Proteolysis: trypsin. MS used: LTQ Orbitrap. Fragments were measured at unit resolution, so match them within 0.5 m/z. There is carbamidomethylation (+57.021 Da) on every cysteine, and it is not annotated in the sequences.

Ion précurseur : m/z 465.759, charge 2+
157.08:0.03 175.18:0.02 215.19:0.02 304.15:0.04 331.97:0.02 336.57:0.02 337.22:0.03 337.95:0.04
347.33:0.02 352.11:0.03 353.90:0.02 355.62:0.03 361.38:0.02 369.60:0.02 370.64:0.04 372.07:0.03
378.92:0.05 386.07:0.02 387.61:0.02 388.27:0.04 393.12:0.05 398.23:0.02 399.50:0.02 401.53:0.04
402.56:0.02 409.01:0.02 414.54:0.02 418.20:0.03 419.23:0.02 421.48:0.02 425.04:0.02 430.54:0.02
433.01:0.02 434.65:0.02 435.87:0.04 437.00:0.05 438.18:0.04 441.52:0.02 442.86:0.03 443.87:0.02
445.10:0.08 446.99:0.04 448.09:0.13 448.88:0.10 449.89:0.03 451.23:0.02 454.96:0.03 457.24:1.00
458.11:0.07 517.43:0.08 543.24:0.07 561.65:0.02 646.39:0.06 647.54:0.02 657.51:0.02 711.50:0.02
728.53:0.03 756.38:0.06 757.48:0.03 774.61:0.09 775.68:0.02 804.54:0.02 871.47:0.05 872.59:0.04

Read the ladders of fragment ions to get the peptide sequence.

The precursor appears at m/z 465.759 with charge 2+; its neutral mass is 929.503 Da.

y series, reading in from the C-terminus, initial value water plus a proton (19.018):
y? 388.27: +369.25 = residues not identified by this step
y? 517.43: +129.16 = E
y? 646.39: +128.96 = E
y? 774.61: +128.22 = K/Q
What remains between the final y ion and the whole peptide (MH+)? 155.90 = R

Stepping through the b ions from the N-terminus, beginning from a proton (1.007):
b? 543.24: +542.23 = residues not identified by this step
b? 657.51: +114.27 = N
Gap from the last b ion to MH+ - H2O: 254.99 = a gap, perhaps R + V

Putting the steps together: R(K/Q)EEN[gap 254.99]. This is not a full sequence.

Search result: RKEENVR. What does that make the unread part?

The gap of 254.99 is VR, calculated 255.170.
The peptide's calculated mass is 929.504 Da.

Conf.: 98%
Marked peaks: {"p-H2O(2+)": 457.24, "y6": 774.61, "y4": 517.43, "b4": 543.24, "y5": 646.39, "y3": 388.27, "b5": 657.51, "y6+i": 775.68, "y5+i": 647.54}